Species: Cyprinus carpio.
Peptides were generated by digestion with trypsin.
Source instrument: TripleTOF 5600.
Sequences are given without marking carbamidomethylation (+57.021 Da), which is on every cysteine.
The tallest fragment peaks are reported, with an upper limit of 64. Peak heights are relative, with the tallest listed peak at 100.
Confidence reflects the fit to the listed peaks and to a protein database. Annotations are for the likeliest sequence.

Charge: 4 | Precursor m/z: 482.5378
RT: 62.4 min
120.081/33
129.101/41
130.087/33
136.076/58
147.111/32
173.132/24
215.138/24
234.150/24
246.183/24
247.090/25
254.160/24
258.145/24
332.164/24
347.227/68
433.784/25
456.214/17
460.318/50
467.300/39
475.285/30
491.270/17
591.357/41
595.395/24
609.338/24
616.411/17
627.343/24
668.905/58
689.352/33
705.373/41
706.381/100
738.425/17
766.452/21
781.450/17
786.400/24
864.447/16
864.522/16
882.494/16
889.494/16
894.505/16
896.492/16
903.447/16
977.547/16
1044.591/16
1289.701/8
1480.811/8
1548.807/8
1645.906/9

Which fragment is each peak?
m/z 130.09: y1-NH3+
m/z 147.11: y1+
m/z 215.14: internal-LT
m/z 234.15: b4++
m/z 246.18: y2+
m/z 347.23: y3+
m/z 460.32: y4+
m/z 467.30: b4+
m/z 591.36: y5+
m/z 595.40: b5+
m/z 668.91: b12++
m/z 689.35: y6-NH3+
m/z 706.38: y6+
m/z 781.45: b7+
m/z 882.49: b16-NH3++

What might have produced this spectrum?
#1 KPLQKGEILTLDMLTVK 99%

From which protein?
N-acetylneuraminate-9-phosphate synthase (A0A8C1QFB5), residues 299 to 315; it is shared, with other genes numbering 11.

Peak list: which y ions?
y1, y2, y3, y4, y5 and y6.

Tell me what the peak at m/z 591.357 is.
m/z 591.357 is assigned as y5+, that is, the last 5 residues (MLTVK), charge 1+.

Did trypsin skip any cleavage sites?
Missed after K5; count 1.